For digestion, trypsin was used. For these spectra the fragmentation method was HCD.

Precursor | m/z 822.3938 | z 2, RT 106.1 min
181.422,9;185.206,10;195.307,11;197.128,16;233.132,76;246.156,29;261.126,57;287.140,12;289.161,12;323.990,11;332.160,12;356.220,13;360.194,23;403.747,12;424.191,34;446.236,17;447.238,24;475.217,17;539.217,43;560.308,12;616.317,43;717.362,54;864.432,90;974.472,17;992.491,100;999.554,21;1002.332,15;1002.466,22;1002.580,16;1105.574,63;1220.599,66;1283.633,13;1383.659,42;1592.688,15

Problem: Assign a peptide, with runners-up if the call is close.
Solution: M[Oxidation]LYDIQFTGQAANR [99%]

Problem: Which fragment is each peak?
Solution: y2 +NR 289.16, y3 +A 360.19, y6 +GQA 616.32, y7 +T 717.36, y8 +F 864.43, y9 +Q 992.49, y10 +I 1105.57, y11 +D 1220.60, y12 +Y 1383.66, b2 +M[Oxidation]L 261.13, b3 +Y 424.19, b4 +D 539.22, y9-H2O 974.47, b2-CH4SO 197.13, b4-CH4SO 475.22, a2 233.13

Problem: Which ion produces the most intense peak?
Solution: Ion: y9. m/z: 992.491. Corresponds to the last 9 residues (QFTGQAANR), charge 1+.